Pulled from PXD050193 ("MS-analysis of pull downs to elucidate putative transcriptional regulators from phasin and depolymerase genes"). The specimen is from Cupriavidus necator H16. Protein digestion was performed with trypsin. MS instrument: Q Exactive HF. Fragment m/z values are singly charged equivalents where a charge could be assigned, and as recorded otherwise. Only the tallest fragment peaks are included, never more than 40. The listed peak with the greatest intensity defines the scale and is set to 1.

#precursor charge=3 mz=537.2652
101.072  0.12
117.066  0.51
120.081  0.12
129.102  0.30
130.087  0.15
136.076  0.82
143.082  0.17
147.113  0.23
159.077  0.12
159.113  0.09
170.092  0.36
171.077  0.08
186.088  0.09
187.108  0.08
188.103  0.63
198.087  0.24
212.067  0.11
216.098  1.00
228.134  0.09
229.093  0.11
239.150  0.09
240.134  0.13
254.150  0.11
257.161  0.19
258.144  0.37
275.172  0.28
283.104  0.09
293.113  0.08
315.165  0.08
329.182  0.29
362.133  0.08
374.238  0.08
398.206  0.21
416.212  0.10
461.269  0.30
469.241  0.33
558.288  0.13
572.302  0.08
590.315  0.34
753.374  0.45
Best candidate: (+57.02)-SAISAANNAYESVQK
Probability: 75%
Assignments: imm Q 101.072 | a1 117.066 | y1-H2O 129.102 | y1-NH3 130.087 | imm Y 136.076 | int AA 143.082 | y1 147.113 | int SA 159.077 | int SV-CO 159.113 | int AN 186.088 | int SV 187.108 | a2 188.103 | b2-H2O 198.087 | b2 216.098 | int VQ 228.134 | int NN 229.093 | y2-H2O 257.161 | y2-NH3 258.144 | y2 275.172 | int YE 293.113 | int SVQ 315.165 | b3 329.182 | y3 374.238 | b4-H2O 398.206 | b4 416.212 | y4 461.269 | b5-H2O 469.241 | b6 558.288 | y5-H2O 572.302 | y5 590.315 | y6 753.374